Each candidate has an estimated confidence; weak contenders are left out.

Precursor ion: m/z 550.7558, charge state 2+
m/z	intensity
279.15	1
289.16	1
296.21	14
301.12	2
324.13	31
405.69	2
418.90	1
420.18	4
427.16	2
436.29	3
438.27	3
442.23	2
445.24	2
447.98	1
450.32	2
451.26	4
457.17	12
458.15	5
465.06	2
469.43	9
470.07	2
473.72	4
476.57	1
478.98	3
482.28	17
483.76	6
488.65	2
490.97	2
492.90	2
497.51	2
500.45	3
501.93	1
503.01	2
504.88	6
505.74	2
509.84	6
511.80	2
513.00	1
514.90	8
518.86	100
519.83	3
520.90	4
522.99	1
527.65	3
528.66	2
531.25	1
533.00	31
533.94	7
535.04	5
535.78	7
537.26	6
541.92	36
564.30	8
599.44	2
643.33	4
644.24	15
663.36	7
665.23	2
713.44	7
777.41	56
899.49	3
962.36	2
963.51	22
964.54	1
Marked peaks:
y2+ +NR	289.16
y3+ +M(+15.99)	436.29
y4+ +Q	564.30
y5+ +V	663.36
y6+ +N	777.41
y7+ +W	963.51
y7++	482.28
b2+ +HW	324.13
b3+ +N	438.27
b4+ +V	537.26
b3-H2O+	420.18
a2+	296.21
parent-H2O++	541.92
y7+ iso1	964.54
Candidate sequences:
  HWNVQM(+15.99)NR	very strong, 99%
Monoisotopic mass: 1099.4981 Da
Precursor mass error: -1.0 ppm
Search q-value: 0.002
Protein match: Differentially expressed in FDCP 6 homolog (DEF6, Q9H4E7)
Taxon: Homo sapiens
Observed mass: 1099.497 Da

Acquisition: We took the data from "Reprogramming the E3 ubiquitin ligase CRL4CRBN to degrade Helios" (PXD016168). Sample organism: Homo sapiens. Sample details: run type: fraction series; strain: Jurkat; material: cells; health: T-cell acute lymphoblastic leukemia cell line; time: 4 hours; tmt channels: vehicle (DMSO) x3, ALV1 1 µM, ALV2 1 µM; fraction: 22. The peptides come from proteins digested with trypsin. Measured on Orbitrap Fusion Lumos (CID). Expect fragment mass errors of up to 0.5 m/z.